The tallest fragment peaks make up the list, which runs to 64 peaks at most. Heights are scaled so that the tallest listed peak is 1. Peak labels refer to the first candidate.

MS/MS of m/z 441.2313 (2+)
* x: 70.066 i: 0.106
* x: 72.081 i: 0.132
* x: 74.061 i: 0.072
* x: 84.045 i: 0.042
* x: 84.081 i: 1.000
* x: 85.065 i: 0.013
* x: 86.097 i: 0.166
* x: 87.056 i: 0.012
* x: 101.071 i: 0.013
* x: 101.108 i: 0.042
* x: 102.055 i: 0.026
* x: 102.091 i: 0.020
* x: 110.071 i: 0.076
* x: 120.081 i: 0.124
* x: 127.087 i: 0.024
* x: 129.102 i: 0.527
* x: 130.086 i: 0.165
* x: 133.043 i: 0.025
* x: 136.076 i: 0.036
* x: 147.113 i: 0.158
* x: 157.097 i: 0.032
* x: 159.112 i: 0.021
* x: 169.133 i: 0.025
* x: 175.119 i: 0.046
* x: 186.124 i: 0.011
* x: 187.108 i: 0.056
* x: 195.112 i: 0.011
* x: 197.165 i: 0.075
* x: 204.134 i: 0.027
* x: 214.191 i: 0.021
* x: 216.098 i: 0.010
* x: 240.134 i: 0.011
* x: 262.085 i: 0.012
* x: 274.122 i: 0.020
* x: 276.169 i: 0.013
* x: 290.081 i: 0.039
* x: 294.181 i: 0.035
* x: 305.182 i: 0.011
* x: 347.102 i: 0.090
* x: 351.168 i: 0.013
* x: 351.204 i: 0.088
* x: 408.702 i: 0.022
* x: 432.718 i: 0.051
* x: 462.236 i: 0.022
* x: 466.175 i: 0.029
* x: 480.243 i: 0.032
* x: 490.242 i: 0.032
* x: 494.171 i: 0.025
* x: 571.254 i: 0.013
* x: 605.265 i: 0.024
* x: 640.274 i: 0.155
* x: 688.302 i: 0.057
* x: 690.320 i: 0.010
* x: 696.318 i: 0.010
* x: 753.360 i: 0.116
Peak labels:
147.113: y1 +K
294.181: y2 +F
351.204: y3 +G
480.243: y4 +E
640.274: y5 +C(cam)
753.360: y6 +I
129.102: y1-H2O
130.086: y1-NH3
276.169: y2-H2O
462.236: y4-H2O
571.254: b5-NH3
101.108: a1
214.191: a2
432.718: prec-NH3++
347.102: int. C(cam)EG
494.171: int. C(cam)EGF
84.045: imm(E-H2O)
84.081: imm(K-NH3)
86.097: imm(L/I)
102.055: imm(E)
120.081: imm(F)
133.043: imm(C(cam))
Interpretation: KIC(cam)EGFK - 0.99
Chemical formula: C39H64N10O11S
Intensity explained: 73%
Bond coverage: 6 of 6
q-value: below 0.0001
Taxon: Mytilus edulis
Neutral mass: 880.448 Da
Residues whose order the peaks leave open: none

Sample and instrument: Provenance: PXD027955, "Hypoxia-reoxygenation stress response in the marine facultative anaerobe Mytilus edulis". Organism of origin: Mytilus edulis. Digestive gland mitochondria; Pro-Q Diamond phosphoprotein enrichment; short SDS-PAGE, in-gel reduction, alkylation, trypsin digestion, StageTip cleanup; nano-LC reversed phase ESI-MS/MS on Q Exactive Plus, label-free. Recorded for this sample: material: digestive gland mitochondria; extract: phosphoprotein enrichment; treatment: normoxic control. The protein sample was treated with trypsin for digestion.